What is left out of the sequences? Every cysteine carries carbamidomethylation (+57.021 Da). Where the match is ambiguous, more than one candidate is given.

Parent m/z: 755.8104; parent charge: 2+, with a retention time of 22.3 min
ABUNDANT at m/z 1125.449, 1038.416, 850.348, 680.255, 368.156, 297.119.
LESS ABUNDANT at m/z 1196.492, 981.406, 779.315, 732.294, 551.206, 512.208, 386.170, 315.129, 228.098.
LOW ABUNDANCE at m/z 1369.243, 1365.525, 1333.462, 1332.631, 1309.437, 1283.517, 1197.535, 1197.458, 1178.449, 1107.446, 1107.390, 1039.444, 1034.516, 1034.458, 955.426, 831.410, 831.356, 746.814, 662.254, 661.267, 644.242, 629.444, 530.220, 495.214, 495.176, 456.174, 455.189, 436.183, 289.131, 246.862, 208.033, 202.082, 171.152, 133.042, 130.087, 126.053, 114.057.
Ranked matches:
* (ac)-ANSASGMAVEDECK	very high
Formula: C58H95N17O26S2 | Precursor error: -0.9 ppm | Matched intensity: 91% | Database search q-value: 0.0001 | Protein's organism: Actinidia chinensis
Peak identities:
b1 114.057
y1-NH3 130.087
imm. C(cam) 133.042
internal NS 202.082
b2 228.098
y2-H2O 289.131
b3-H2O 297.119
b3 315.129
b4-H2O 368.156
b4 386.170
y3 436.183
b5-H2O 455.189
b5-NH3 456.174
b6-H2O 512.208
b6 530.220
y4 551.206
b7-NH3 644.242
b7 661.267
y5-H2O 662.254
y5 680.255
b8 732.294
precursor-H2O²⁺ 746.814
y6 779.315
b9 831.356
y7 850.348
y8 981.406
y9 1038.416
y10-H2O 1107.446
y10 1125.449
y11 1196.492
y12 1283.517

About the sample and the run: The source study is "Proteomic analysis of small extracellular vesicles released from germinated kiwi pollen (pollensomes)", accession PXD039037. Organism of origin: Actinidia chinensis. Conditions of this sample: material: extracellular vesicles from pollen; treatment: germinated pollen; medium: germination medium (10% sucrose, boric acid, calcium nitrate). The protein sample was treated with trypsin for digestion. Mass spectrometer used: TripleTOF 6600.